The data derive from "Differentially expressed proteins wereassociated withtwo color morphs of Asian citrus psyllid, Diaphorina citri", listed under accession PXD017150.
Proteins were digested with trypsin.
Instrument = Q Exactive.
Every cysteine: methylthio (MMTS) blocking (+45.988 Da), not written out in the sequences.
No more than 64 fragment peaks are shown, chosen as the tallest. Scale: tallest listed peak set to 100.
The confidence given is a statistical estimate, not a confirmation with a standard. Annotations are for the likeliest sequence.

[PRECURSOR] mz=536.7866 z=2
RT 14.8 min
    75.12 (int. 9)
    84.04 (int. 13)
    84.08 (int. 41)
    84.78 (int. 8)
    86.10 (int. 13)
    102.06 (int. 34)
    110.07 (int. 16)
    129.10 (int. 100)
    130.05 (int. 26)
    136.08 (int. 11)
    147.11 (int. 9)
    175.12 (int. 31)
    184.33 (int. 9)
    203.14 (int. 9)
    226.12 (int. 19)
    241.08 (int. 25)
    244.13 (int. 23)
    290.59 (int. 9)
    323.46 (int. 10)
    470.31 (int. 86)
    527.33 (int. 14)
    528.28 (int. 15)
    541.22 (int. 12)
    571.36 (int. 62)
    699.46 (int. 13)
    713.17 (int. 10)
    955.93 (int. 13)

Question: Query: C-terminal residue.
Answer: The residue is arginine (R).

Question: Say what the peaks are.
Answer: y1 +R = 175.12; y4 +PVV = 470.31; y5 +T = 571.36; y6 +K = 699.46; b1 +(ac)-S = 130.05; b2-H2O = 241.08; a1 = 102.06; internal DK = 244.13; E-H2O immonium = 84.04; K-NH3 immonium = 84.08

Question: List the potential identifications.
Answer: (ac)-SEDKTPVVR (prob. 0.99)

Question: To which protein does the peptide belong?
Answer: Na(+)/H(+) exchange regulatory cofactor NHE-RF1 (LOC103507246, A0A3Q0INZ7), residues 2 to 10.

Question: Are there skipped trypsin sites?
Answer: Cleavage was missed after K4, for a total of 1.

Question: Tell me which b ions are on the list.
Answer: b1.